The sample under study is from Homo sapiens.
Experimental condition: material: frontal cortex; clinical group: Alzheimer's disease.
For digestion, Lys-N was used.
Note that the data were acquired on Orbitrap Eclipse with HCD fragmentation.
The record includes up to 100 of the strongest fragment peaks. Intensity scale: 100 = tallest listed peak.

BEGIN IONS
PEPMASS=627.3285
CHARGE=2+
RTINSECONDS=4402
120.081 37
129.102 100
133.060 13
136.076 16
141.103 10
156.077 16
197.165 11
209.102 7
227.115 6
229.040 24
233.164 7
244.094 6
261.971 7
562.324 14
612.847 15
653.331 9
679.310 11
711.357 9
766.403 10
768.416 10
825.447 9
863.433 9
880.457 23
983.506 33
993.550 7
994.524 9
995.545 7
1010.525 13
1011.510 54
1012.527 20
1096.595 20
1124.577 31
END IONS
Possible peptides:
  KYFVDINIQN, high
Modifications: none
Molecular formula: C58H88N14O17
Monoisotopic mass: 1252.6452 Da
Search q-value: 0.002
Measured neutral mass: 1252.642 Da
What each peak is:
y1 +N	133.060
b5	653.331
b6 +I	766.403
b7 +N	880.457
b8 +I	993.550
y2-17	244.094
b7-17	863.433
Imm-F	120.081
Imm-Y	136.076